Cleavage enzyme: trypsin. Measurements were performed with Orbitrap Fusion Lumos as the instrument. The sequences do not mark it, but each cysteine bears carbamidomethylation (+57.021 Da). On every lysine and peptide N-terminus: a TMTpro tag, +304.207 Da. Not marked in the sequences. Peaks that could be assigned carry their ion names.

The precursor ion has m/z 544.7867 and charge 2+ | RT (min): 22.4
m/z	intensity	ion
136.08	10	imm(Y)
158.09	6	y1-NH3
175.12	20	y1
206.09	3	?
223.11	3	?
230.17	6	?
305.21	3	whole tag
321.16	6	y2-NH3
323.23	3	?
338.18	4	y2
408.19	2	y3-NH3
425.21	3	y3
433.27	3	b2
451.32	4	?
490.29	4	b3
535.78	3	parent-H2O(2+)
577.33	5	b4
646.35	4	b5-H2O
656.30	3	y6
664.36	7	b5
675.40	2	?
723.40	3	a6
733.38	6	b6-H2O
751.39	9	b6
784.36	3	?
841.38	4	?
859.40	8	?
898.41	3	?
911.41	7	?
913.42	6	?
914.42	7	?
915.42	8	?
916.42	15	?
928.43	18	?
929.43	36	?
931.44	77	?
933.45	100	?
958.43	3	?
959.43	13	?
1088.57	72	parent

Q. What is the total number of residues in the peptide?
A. The peptide has 8 residues.

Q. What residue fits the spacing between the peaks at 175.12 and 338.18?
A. The gap equals 163.06 and corresponds to tyrosine (Y), which has a residue mass of 163.06.

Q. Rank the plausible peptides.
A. GAGSSSYR
How sure: confident, 99%

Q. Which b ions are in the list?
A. b2, b3, b4, b5 and b6.

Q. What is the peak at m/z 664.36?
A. The peak at m/z 664.36 is the ion b5, which here means the first 5 residues (GAGSS), charge 1+.

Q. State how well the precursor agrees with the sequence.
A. The error is +0.5 ppm, given a calculated m/z of 544.7864.

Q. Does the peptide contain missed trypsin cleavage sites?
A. It has none.